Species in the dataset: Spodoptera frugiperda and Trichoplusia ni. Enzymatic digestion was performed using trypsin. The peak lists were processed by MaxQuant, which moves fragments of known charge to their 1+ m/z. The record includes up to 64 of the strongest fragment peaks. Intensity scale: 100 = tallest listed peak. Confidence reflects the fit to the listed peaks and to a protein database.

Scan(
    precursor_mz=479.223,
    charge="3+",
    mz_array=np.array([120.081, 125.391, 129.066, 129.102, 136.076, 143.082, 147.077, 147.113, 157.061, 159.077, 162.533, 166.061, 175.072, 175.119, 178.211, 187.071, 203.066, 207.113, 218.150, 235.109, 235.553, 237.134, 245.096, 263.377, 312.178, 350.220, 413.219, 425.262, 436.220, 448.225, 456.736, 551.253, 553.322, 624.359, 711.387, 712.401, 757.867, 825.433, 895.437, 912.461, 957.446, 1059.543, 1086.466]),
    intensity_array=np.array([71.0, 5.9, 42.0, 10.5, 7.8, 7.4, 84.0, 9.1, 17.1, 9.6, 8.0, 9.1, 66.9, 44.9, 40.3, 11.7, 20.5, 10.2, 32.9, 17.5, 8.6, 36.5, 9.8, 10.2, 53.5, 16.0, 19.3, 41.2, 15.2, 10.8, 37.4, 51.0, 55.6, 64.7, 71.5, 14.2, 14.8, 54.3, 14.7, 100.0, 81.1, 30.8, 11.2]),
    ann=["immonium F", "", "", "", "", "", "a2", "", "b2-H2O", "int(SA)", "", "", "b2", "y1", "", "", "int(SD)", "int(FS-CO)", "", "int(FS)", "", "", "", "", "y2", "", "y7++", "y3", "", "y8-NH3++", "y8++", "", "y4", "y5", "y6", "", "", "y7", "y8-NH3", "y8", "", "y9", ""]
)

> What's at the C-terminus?
R = arginine.

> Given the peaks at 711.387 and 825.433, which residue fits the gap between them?
The separation is 114.046, consistent with asparagine (N) at residue mass 114.043.

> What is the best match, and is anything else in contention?
SSSDFSNSAQLHR, probability 99%